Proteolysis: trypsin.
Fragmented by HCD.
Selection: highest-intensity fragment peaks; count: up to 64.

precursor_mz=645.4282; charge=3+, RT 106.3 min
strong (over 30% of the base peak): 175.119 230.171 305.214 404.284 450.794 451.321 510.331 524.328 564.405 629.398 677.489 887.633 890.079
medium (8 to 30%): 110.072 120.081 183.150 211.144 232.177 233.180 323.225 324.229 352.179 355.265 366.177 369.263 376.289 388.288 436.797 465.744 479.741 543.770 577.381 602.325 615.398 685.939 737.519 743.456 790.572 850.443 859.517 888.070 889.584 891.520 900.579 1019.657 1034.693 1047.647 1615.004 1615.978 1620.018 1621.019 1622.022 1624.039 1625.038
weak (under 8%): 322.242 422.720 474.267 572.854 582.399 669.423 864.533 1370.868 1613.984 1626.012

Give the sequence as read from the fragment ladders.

Precursor m/z 645.4282 at 3+ works out to 1933.263 Da neutral mass.

Here is the y series, read from the C-terminus and starting from water plus a proton (19.018):
y1 451.321: +432.303 = K(+304.21)
y2 564.405: +113.084 = L/I
y3 677.489: +113.084 = L/I
y4 790.572: +113.083 = L/I
y5 887.633: +97.061 = P
y6 1034.693: +147.060 = F
Beyond the last y ion, up to the whole peptide (MH+): 899.58 = a gap that could be K(+304.21) + Y, after taking off the terminal +304.21

b ladder, read from the N-terminal end, beginning with a proton (1.007):
b1 737.519: +736.512 = K(+304.21) with the terminal +304.21
b2 900.579: +163.060 = Y
b3 1047.647: +147.068 = F
b 1370.868: +323.221 = a gap of unknown composition
Delta (MH+ - H2O - last b): 545.39 = a gap that could be K(+304.21) + L/I

The match is (+304.21)-K(+304.21)YFPLLLK(+304.21) (calculated mass 1933.259 Da). Telling L from I takes more than these masses.

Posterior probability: 99%
Peak identities: 120.081 imm(F); 183.150 int PL-CO; 211.144 int PL; 305.214 cleaved tag; 324.229 int PLL; 369.263 b1++; 450.794 b2++; 451.321 y1+; 524.328 b3++; 564.405 y2+; 572.854 b4++; 629.398 b5++; 677.489 y3+; 685.939 b6++; 737.519 b1+; 790.572 y4+; 887.633 y5+; 900.579 b2+; 1019.657 a3+; 1034.693 y6+; 1047.647 b3+; 1370.868 b6+